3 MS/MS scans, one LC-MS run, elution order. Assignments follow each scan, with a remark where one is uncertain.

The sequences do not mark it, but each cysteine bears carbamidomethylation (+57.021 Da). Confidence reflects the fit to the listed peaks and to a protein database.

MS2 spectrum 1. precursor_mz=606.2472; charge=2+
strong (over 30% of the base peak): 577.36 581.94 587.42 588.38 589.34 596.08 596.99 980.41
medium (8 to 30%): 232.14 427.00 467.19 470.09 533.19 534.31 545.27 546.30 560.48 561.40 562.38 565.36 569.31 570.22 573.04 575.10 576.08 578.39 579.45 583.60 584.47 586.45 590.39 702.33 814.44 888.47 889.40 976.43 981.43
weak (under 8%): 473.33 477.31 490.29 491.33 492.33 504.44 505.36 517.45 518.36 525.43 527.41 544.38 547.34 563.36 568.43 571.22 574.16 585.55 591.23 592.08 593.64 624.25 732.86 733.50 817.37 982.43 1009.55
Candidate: YCADHFADGR
Certainty: fairly high, 90%
Calculated monoisotopic mass: 1210.4826 Da
Fragment ions:
980.41  b8+
232.14  y2+
888.47  y8+
981.43  b8+ M+1
565.36  y5+
702.33  y6+
889.40  y8+ M+1
817.37  y7+

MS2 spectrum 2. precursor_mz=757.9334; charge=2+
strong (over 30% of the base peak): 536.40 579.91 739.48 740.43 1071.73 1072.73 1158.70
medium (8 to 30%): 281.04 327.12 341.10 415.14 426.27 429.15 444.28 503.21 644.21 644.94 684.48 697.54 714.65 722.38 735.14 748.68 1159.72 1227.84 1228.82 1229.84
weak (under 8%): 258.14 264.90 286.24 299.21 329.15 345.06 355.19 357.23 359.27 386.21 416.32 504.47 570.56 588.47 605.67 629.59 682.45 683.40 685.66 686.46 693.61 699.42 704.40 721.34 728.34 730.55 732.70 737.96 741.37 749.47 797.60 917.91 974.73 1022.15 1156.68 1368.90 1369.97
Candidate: GSLVSPGGLQM(+15.99)LLVK
Certainty: high, 98%
Calculated monoisotopic mass: 1513.8538 Da
Fragment ions:
1071.73  y10+
1158.70  y11+
1072.73  y10+ M+1
536.40  y10++
579.91  y11++
1159.72  y11+ M+1
444.28  b5+
341.10  y3-H2O+
426.27  b5-H2O+
974.73  y9+
629.59  y12++
258.14  b3+
1368.90  b14+
357.23  b4+
329.15  a4+
1369.97  b14+ M+1
359.27  y3+
1156.68  b12+
730.55  y6-NH3+

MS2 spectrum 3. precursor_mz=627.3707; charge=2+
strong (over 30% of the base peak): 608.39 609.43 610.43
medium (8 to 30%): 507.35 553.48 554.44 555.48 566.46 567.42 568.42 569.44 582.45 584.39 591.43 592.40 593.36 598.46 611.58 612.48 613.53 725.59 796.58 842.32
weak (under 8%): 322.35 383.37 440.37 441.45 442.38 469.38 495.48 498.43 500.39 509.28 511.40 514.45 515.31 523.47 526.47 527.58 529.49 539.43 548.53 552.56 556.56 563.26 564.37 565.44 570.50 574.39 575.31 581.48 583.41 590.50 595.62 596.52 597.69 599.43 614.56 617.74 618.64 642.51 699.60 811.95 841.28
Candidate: no peptide assigned

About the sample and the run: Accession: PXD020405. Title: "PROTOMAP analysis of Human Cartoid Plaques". Biological source: Homo sapiens. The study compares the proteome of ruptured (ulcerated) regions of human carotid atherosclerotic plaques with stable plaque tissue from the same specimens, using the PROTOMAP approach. Sample conditions: material: carotid atherosclerotic plaque tissue; clinical group: carotid atherosclerosis; method: SDS-PAGE in-gel tryptic digest, label-free LC-MS/MS; fraction: gel band 2. The digestion used trypsin. Note that fragmentation was by CID. Expect fragment mass errors of up to 0.5 m/z.